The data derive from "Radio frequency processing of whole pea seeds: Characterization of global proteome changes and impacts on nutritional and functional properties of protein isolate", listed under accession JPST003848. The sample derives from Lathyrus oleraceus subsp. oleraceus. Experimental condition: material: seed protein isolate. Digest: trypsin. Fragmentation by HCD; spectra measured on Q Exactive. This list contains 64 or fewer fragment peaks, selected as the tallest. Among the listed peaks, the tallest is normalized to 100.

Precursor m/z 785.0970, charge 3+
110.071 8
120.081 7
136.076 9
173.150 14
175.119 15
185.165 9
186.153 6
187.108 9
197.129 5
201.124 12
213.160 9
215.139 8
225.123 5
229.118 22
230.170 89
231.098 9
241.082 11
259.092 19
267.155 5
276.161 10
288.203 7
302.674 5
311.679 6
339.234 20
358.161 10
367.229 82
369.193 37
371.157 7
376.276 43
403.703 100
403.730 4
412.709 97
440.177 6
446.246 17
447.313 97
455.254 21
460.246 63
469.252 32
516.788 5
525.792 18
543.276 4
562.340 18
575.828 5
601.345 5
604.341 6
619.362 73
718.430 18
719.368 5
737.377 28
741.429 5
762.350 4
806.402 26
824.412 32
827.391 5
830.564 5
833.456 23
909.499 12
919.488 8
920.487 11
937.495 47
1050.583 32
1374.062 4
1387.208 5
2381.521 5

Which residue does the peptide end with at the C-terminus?
It is lysine (K).

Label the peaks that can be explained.
376.276 [y1], 447.313 [y2], 562.340 [y3], 619.362 [y4], 718.430 [y5], 833.456 [y6], 367.229 [b1], 276.161 [b3(2+)], 311.679 [b4(2+)], 737.377 [b5], 369.193 [b5(2+)], 824.412 [b6], 412.709 [b6(2+)], 937.495 [b7], 469.252 [b7(2+)], 1050.583 [b8], 525.792 [b8(2+)], 601.345 [y4-H2O], 267.155 [b3-H2O(2+)], 604.341 [b4-H2O], 302.674 [b4-H2O(2+)], 719.368 [b5-H2O], 806.402 [b6-H2O], 403.703 [b6-H2O(2+)], 919.488 [b7-H2O], 460.246 [b7-H2O(2+)], 516.788 [b8-H2O(2+)], 339.234 [a1], 909.499 [a7], 185.165 [internal LV-CO], 201.124 [internal SL], 213.160 [internal LV], 229.118 [internal VE], 231.098 [internal EE-CO], 241.082 [internal EE-H2O], 259.092 [internal EE], 358.161 [internal VEE], 371.157 [internal PSAD], 110.071 [immonium H], 230.170 [whole tag]

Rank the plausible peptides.
1. [TMT6plex]-HPSADSLLVEEIDVGDAK[TMT6plex] - 99%

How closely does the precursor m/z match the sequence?
Against the calculated m/z of 785.0932, the error is +4.8 ppm.

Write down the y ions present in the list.
y1, y2, y3, y4, y5 and y6.

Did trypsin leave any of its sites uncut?
None were missed.